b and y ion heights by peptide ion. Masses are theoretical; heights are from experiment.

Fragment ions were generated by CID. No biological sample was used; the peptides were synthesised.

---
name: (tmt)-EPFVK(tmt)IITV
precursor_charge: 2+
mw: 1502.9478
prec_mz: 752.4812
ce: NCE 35
productMz: [332.218, 359.213, 456.266, 530.334, 573.378, 586.876, 603.334, 643.418, 693.942, 702.402, 802.560, 901.628, 1048.697, 1059.660, 1145.750, 1172.744]
rel: [0.01, 0.28, 0.01, 0.26, 0.06, 0.64, 0.03, 1.00, 0.45, 0.24, 0.08, 0.03, 0.01, 0.01, 0.48, 0.01]
annotation: ["y3", "b1", "b2", "b5++", "y8++", "b6++", "b3", "b7++", "b8++", "b4", "y5", "y6", "y7", "b5", "y8", "b6"]

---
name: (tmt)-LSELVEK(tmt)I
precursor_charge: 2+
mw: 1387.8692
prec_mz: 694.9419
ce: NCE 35
productMz: [343.254, 430.286, 489.360, 559.329, 618.402, 629.395, 672.413, 717.471, 771.481, 830.555, 900.524, 959.597, 1046.630]
rel: [0.29, 0.17, 0.57, 0.59, 0.49, 1.00, 0.61, 0.44, 0.44, 0.51, 0.57, 0.21, 0.85]
annotation: ["b1", "b2", "y2", "b3", "y3", "b7++", "b4", "y4", "b5", "y5", "b6", "y6", "y7"]

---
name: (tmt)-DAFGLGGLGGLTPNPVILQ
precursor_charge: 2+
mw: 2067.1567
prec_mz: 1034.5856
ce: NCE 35
productMz: [345.197, 373.245, 416.234, 569.366, 733.408, 780.461, 790.430, 847.451, 881.509, 960.535, 994.593, 1017.557, 1051.615, 1074.578, 1108.636, 1187.662, 1221.720, 1278.742, 1288.710, 1335.763, 1499.806, 1505.869, 1695.927, 1809.011, 1922.095]
rel: [0.01, 0.02, 0.02, 0.14, 0.15, 0.63, 0.07, 0.03, 0.79, 0.22, 0.02, 0.04, 0.06, 0.05, 0.15, 1.00, 0.02, 0.03, 1.00, 0.08, 0.29, 0.04, 0.16, 0.26, 0.01]
annotation: ["b1", "y3", "b2", "y5", "b5", "y7", "b6", "b7", "y8", "b8", "y9", "b9", "y10", "b10", "y11", "b11", "y12", "y13", "b12", "y14", "b14", "y16", "b16", "b17", "b18"]

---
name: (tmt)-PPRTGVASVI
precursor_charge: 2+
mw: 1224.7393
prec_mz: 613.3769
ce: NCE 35
productMz: [231.170, 318.202, 327.223, 369.727, 419.261, 424.276, 450.269, 454.779, 498.295, 545.329, 547.830, 646.377, 738.446, 802.478, 837.514, 899.531, 908.552, 995.584, 1094.652]
rel: [0.04, 0.01, 0.01, 0.02, 0.04, 0.01, 0.01, 0.11, 0.48, 0.02, 1.00, 0.01, 0.01, 0.02, 0.06, 0.11, 0.10, 0.15, 0.05]
annotation: ["y2", "y3", "b1", "b5++", "b6++", "b2", "y9++", "b7++", "b8++", "y6", "b9++", "y7", "b5", "y8", "b6", "y9", "b7", "b8", "b9"]

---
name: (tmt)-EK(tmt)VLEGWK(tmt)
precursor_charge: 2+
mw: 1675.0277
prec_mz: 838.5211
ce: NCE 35
productMz: [359.213, 376.276, 464.815, 529.337, 557.847, 562.355, 619.377, 650.887, 659.418, 716.471, 748.419, 815.539, 861.503, 928.623, 960.572, 1057.666, 1114.687, 1300.767, 1317.829]
rel: [0.15, 0.57, 0.07, 0.04, 0.03, 0.12, 0.97, 0.07, 1.00, 0.55, 0.24, 0.44, 0.31, 0.28, 0.19, 0.92, 0.16, 0.35, 0.19]
annotation: ["b1", "y1", "b4++", "b5++", "b6++", "y2", "y3", "b7++", "y7++", "b2", "y4", "b3", "y5", "b4", "y6", "b5", "b6", "b7", "y7"]

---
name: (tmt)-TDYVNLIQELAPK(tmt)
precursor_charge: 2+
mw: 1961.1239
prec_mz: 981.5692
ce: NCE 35
productMz: [331.218, 376.276, 446.245, 473.328, 544.366, 609.308, 657.450, 708.377, 786.492, 822.419, 914.551, 935.504, 1027.635, 1048.588, 1140.719, 1176.646, 1254.762, 1305.689, 1353.830, 1418.773, 1489.810, 1516.894, 1631.921]
rel: [0.02, 0.11, 0.24, 1.00, 0.20, 0.11, 0.14, 0.16, 0.09, 0.17, 0.20, 0.31, 0.12, 0.34, 0.06, 0.14, 0.14, 0.26, 0.05, 0.36, 0.73, 0.17, 0.03]
annotation: ["b1", "y1", "b2", "y2", "y3", "b3", "y4", "b4", "y5", "b5", "y6", "b6", "y7", "b7", "y8", "b8", "y9", "b9", "y10", "b10", "b11", "y11", "y12"]

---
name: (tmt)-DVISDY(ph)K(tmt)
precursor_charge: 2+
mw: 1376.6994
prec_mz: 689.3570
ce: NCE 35
productMz: [345.197, 376.276, 444.266, 557.350, 619.305, 644.382, 734.332, 759.409, 821.364, 934.448, 1002.438, 1033.517]
rel: [0.55, 0.07, 0.54, 0.62, 1.00, 0.12, 0.12, 0.98, 0.79, 0.46, 0.04, 0.30]
annotation: ["b1", "y1", "b2", "b3", "y2", "b4", "y3", "b5", "y4", "y5", "b6", "y6"]

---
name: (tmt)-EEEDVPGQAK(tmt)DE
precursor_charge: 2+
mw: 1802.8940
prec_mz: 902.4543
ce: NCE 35
productMz: [359.213, 488.255, 617.298, 620.345, 658.830, 691.382, 732.325, 771.414, 819.441, 828.928, 831.393, 876.462, 928.446, 973.515, 985.468, 1072.584, 1113.526, 1184.563, 1187.611, 1316.653, 1445.696]
rel: [0.03, 0.07, 0.07, 0.05, 0.08, 0.06, 1.00, 0.14, 0.03, 0.63, 0.45, 0.08, 0.01, 0.68, 0.02, 0.44, 0.03, 0.03, 0.06, 0.04, 0.03]
annotation: ["b1", "b2", "b3", "y3", "y10++", "y4", "b4", "b10++", "y5", "b11++", "b5", "y6", "b6", "y7", "b7", "y8", "b8", "b9", "y9", "y10", "y11"]

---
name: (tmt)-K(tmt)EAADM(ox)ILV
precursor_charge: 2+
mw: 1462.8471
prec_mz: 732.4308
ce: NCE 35
productMz: [429.776, 487.290, 560.807, 587.428, 617.349, 673.891, 716.471, 787.508, 858.545, 973.572, 1120.607, 1233.691]
rel: [0.02, 0.55, 0.35, 0.02, 0.53, 1.00, 0.02, 0.01, 0.02, 0.06, 0.01, 0.01]
annotation: ["b4++", "b5++", "b6++", "b1", "b7++", "b8++", "b2", "b3", "b4", "b5", "b6", "b7"]

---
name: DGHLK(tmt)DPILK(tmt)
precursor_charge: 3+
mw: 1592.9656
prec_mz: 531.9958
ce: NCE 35
productMz: [310.115, 350.252, 376.276, 390.732, 423.199, 448.245, 489.360, 496.772, 553.314, 586.394, 602.444, 609.856, 642.936, 699.497, 711.466, 814.524, 895.484]
rel: [0.06, 0.09, 0.10, 0.16, 0.03, 1.00, 0.21, 0.03, 0.09, 0.16, 0.03, 0.06, 0.12, 0.51, 0.02, 0.05, 0.06]
annotation: ["b3", "y4++", "y1", "b5++", "b4", "b6++", "y2", "b7++", "b8++", "y6++", "y3", "b9++", "y7++", "y4", "y8++", "y5", "b6"]

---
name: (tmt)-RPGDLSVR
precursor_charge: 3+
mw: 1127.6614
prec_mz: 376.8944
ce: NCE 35
productMz: [175.119, 193.639, 242.166, 270.676, 274.187, 328.190, 361.219, 372.206, 384.732, 386.271, 428.248, 474.303, 477.782, 589.330, 646.352, 743.405, 855.489]
rel: [0.19, 0.04, 0.01, 0.03, 0.06, 1.00, 0.30, 0.03, 0.03, 0.03, 0.28, 0.44, 0.34, 0.03, 0.03, 0.04, 0.03]
annotation: ["y1", "b1++", "b2++", "b3++", "y2", "b4++", "y3", "y7++", "b5++", "b1", "b6++", "y4", "b7++", "y5", "y6", "y7", "b6"]

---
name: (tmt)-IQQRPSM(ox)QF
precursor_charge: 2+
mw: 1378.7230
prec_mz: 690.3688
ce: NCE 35
productMz: [343.254, 607.829, 625.265, 755.473, 1037.483]
rel: [0.50, 0.50, 0.50, 1.00, 0.50]
annotation: ["b1", "b8++", "y5", "b4", "y8"]

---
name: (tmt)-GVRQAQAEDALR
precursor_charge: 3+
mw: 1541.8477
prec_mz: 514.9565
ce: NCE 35
productMz: [175.119, 271.684, 335.714, 359.240, 371.232, 386.260, 435.261, 470.780, 474.267, 535.301, 592.815, 603.310, 628.839, 674.347, 684.875, 802.405, 873.442, 1001.501]
rel: [0.06, 0.04, 0.02, 0.32, 0.01, 0.02, 0.03, 0.03, 0.06, 0.07, 1.00, 0.03, 0.28, 0.06, 0.13, 0.01, 0.01, 0.01]
annotation: ["y1", "b3++", "b4++", "y3", "b5++", "b2", "b6++", "b7++", "y4", "b8++", "b9++", "y5", "y11++", "y6", "b11++", "y7", "y8", "y9"]

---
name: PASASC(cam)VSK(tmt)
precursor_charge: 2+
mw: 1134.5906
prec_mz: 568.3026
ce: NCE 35
productMz: [169.097, 256.129, 327.166, 361.707, 376.276, 405.223, 414.198, 440.742, 463.308, 484.258, 519.776, 562.376, 574.229, 673.297, 722.407, 760.329, 809.439, 880.476, 967.508, 1038.545]
rel: [0.03, 0.10, 0.11, 0.04, 0.33, 0.03, 0.11, 0.02, 1.00, 0.07, 0.06, 0.25, 0.03, 0.15, 0.37, 0.07, 0.36, 0.10, 0.16, 0.01]
annotation: ["b2", "b3", "b4", "y4++", "y1", "y5++", "b5", "y6++", "y2", "y7++", "y8++", "y3", "b6", "b7", "y4", "b8", "y5", "y6", "y7", "y8"]